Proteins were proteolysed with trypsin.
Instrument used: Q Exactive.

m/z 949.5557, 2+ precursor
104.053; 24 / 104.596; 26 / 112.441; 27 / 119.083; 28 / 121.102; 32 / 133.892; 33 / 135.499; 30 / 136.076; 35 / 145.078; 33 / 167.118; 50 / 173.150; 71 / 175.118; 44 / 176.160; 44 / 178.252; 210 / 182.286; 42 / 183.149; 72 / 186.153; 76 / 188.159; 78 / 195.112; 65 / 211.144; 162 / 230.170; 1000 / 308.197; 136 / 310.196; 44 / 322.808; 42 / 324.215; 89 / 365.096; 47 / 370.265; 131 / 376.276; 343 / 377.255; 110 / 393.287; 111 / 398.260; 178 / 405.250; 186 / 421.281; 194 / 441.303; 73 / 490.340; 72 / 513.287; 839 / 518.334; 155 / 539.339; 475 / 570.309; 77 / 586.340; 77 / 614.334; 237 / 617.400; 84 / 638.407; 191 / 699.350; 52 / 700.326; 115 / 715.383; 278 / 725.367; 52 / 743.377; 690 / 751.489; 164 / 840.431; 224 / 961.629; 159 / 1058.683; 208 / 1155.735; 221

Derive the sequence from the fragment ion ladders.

For precursor m/z 949.5557 and charge 2+: neutral mass 1897.097 Da.

The y ions, taken from the C-terminus, build up from water plus a proton (19.018):
y1 376.276: +357.258 = K(+229.16)
y2 539.339: +163.063 = Y
y3 638.407: +99.068 = V
y4 751.489: +113.082 = L/I
y6 961.629: +210.140 = a gap consistent with L/I + P
y7 1058.683: +97.054 = P
y8 1155.735: +97.052 = P
Beyond the last y ion, up to the whole peptide (MH+): 742.37 = a gap of unknown composition

b series | from N-terminus | start H+ (1.007):
b2 398.260: +397.253 = a gap consistent with A + P, after taking off the terminal +229.16
b3 513.287: +115.027 = D
b4 614.334: +101.047 = T
b5 743.377: +129.043 = E
b6 840.431: +97.054 = P

Reading, N- to C-terminus: <gap 397.253>DTEPP<gap 210.140>LVYK[TMT6plex] (unresolved stretches are given as masses). L is written for L/I.

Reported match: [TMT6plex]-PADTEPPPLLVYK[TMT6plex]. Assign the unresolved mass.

[TMT6plex]-PA weighs 397.253, for the gap of 397.253.
PL weighs 210.137, for the gap of 210.140.
Calculated mass 1897.097 Da; observed 1897.097 Da.

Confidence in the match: 99%
Labelled peaks: intact tag (230.170); b3 (513.287); b5 (743.377); y2 (539.339); y1 (376.276); a5 (715.383); b4 (614.334); b6 (840.431); y8 (1155.735); y7 (1058.683); internal PPLL (421.281); y3 (638.407); internal PPPL (405.250); b2 (398.260); y4 (751.489); internal PL (211.144); y6 (961.629); internal PPPLL (518.334); internal PPL (308.197); a2 (370.265); internal PPPLLV (617.400); a4 (586.340); internal PL-CO (183.149); internal PP (195.112); b5-H2O (725.367); internal PP-CO (167.118); imm. Y (136.076)